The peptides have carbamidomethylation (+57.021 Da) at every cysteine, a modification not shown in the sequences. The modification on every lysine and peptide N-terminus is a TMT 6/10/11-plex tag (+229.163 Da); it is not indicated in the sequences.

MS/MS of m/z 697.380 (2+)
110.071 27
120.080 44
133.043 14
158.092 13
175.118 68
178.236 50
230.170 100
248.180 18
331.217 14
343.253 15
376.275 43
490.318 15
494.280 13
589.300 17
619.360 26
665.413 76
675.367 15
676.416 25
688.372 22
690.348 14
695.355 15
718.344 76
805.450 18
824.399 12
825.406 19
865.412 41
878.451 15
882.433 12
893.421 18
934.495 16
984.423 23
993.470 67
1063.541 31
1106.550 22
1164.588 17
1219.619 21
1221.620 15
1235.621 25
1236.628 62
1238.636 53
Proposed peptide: TEEEFQLLR (99%)
Modifications: only the fixed ones; Elemental formula: C59[13C]4H101N14[15N]O20; Calculated mass: 1392.7452 Da; Bond coverage: 8 of 8; Protein match: NLR family member X1 (NLRX1, A0ABI7XRU9); Position in protein: 640-648; Order taken from the database: none
Interpreted peaks:
* 120.080 = immonium F
* 158.092 = y1-NH3
* 175.118 = y1
* 230.170 = tag ion
* 331.217 = b1
* 589.300 = b3
* 676.416 = y5
* 688.372 = prec-H2O²⁺
* 690.348 = a4
* 718.344 = b4
* 805.450 = y6
* 865.412 = b5
* 934.495 = y7
* 993.470 = b6
* 1063.541 = y8
* 1106.550 = b7
Probable second peptide in the scan: TYSNECLLCVENK, charge 3, m/z 696.69; its peaks: y1 376.275, y2 490.318, b2 494.280, y3 619.360, b4 695.355, b5 824.399, b6 984.423

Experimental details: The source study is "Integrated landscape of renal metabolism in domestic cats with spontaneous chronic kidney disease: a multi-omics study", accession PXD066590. Organism of origin: Felis catus. The sample: material: kidney cortex. The proteins had been digested by trypsin. Instrument | Orbitrap Fusion Lumos.